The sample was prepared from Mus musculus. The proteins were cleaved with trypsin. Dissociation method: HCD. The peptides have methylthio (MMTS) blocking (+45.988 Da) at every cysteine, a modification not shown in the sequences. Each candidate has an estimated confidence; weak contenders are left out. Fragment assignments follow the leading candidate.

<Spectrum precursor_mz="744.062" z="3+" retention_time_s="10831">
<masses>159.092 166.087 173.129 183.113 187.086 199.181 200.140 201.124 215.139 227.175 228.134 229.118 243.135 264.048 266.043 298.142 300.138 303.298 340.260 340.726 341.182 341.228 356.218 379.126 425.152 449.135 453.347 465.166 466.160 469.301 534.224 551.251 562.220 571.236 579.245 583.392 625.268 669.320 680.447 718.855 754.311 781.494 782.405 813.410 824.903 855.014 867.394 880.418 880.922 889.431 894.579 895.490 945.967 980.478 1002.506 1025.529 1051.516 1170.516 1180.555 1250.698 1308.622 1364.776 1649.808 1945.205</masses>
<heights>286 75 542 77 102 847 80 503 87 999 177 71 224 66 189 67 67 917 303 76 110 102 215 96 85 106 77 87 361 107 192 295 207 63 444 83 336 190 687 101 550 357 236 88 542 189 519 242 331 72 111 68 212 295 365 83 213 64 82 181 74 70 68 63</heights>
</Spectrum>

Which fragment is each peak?
y3	425.15
y5	625.27
y6	754.31
y7	867.39
y8	980.48
y9	1051.52
y10	1180.56
y11	1308.62
y12++	718.86
y14++	824.90
y16++	945.97
y17++	1002.51
b2	227.18
b3	340.26
b4	453.35
b11	1250.70
y15-H2O++	880.42
a2	199.18
int SL-CO	173.13
int SL-H2O	183.11
int SL	201.12
int LE-CO	215.14
int LE	243.14
int PDK	341.18
int ILE	356.22
int LILE	469.30
int PDKQEA	669.32
y15-H2O++ isotope	880.92

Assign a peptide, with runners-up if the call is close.
LLILEPDKQEALIESLCEK
Certainty: 99%

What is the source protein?
Eukaryotic translation initiation factor 3 subunit M (Eif3m, Q99JX4), residues 71 to 89.

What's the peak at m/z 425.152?
mz=425.152; ion=y3; description=the last 3 residues (CEK), charge 1+